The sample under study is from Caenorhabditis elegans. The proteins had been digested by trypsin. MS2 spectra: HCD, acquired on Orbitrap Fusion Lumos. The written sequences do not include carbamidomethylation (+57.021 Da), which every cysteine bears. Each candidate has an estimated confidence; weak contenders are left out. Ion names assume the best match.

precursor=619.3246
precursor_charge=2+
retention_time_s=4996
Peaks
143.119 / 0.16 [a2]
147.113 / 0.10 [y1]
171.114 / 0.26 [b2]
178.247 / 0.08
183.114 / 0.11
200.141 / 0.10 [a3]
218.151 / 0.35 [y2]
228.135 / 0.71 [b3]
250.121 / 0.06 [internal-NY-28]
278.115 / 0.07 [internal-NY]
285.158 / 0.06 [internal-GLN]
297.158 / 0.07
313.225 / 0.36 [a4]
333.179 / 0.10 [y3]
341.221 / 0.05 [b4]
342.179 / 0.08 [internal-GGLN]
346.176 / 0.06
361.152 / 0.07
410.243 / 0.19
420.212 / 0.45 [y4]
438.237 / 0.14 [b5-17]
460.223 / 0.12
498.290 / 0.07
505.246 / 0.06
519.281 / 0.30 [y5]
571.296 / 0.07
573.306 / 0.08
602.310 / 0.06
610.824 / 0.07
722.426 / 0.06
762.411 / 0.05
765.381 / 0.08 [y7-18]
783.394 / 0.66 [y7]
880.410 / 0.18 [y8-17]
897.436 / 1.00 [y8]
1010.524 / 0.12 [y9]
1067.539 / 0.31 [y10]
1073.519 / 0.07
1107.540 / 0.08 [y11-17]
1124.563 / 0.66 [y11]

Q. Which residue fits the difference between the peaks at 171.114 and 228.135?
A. Gap of 57.021 observed, consistent with residue mass 57.021 for glycine (G).

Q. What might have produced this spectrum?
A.
  LGGLNYTVSDAK (99%)

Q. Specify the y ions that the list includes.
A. y1, y2, y3, y4, y5, y7, y8, y9, y10 and y11.

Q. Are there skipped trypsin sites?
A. None.